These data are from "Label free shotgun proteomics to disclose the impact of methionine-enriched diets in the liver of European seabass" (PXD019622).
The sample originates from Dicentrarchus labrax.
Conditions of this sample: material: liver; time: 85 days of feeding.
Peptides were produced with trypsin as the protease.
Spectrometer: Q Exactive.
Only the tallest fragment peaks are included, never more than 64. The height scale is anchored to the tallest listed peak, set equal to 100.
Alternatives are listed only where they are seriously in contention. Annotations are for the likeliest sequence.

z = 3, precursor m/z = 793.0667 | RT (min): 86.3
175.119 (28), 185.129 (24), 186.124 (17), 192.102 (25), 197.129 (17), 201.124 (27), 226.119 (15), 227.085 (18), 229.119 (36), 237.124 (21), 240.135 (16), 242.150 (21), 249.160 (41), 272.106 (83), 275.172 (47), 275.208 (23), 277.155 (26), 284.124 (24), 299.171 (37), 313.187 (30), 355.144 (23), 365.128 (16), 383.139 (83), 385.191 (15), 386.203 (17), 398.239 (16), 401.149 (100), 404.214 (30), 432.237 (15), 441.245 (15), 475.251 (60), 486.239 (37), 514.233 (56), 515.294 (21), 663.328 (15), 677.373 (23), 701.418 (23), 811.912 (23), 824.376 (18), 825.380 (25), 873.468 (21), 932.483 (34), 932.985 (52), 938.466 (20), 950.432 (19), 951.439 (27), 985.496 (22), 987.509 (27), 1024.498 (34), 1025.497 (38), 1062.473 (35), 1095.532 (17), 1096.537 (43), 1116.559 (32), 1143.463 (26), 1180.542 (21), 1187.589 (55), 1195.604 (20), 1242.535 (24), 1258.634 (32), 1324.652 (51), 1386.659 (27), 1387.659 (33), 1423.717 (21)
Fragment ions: 275.17 -> y3, 404.21 -> y4, 475.25 -> y5, 701.42 -> y7, 873.47 -> y9, 987.51 -> y10, 1116.56 -> y11, 1187.59 -> y12, 1324.65 -> y13, 1423.72 -> y14, 811.91 -> y16++, 932.48 -> y19++, 272.11 -> b2, 401.15 -> b3, 514.23 -> b4, 201.12 -> y2-NH3, 386.20 -> y4-H2O, 383.14 -> b3-H2O, 486.24 -> a4, 185.13 -> internal AI, 229.12 -> internal DL, 242.15 -> internal IGA, 299.17 -> internal AQV, 313.19 -> internal IAQ, 932.99 -> y19++ isotope
Sequence: C[+39.9949]KEIGAIAQVHAENGDLIAEGAK [75%]
Observed mass: 2376.178 Da